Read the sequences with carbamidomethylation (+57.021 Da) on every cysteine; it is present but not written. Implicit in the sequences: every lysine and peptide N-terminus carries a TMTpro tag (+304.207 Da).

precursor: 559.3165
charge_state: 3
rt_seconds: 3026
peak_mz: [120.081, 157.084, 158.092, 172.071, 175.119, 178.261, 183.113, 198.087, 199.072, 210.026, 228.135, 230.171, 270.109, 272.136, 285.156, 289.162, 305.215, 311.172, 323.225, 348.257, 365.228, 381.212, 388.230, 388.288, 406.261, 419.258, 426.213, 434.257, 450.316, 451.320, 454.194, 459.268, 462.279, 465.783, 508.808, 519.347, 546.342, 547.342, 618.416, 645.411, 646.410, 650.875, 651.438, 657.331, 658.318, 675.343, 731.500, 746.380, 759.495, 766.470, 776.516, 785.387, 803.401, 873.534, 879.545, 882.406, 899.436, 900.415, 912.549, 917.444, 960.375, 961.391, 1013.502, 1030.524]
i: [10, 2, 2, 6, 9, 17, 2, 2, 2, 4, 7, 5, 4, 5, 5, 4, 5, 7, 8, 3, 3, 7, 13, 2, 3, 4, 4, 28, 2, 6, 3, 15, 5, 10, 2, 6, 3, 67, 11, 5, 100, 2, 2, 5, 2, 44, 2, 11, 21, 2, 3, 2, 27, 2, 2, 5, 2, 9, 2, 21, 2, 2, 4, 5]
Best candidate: ELVLNGADTAVNR
Estimated probability: 99%
Modifications: only the fixed ones
Error: +3.1 ppm
Matched intensity: 76%
Cleavages seen: 11 of 12
Protein: Probable E3 ubiquitin-protein ligase HERC4 (Herc4, Q6PAV2)
Residues: 878-890
Organism: Mus musculus
Precursor neutral mass: 1674.928 Da
Assigned peaks: [(175.119, "y1 +R"), (289.162, "y2 +N"), (388.230, "y3 +V"), (459.268, "y4 +A"), (675.343, "y6 +DT"), (746.380, "y7 +A"), (803.401, "y8 +G"), (917.444, "y9 +N"), (1030.524, "y10 +L"), (434.257, "b1 +E"), (547.342, "b2 +L"), (646.410, "b3 +V"), (759.495, "b4 +L"), (873.534, "b5 +N"), (158.092, "y1-NH3"), (272.136, "y2-NH3"), (657.331, "y6-H2O"), (658.318, "y6-NH3"), (785.387, "y8-H2O"), (899.436, "y9-H2O"), (900.415, "y9-NH3"), (1013.502, "y10-NH3"), (912.549, "b6-H2O"), (406.261, "a1"), (519.347, "a2"), (618.416, "a3"), (731.500, "a4"), (172.071, "internal NG"), (228.135, "internal LN"), (285.156, "internal LNG"), (305.215, "whole tag")]

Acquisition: Derived from Mus musculus. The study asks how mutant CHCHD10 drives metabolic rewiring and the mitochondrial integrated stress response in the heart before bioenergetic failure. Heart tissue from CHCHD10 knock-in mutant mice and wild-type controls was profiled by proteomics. Sample conditions: material: heart. Digest: trypsin. The instrument in this experiment was Orbitrap Fusion Lumos; ions were fragmented by HCD.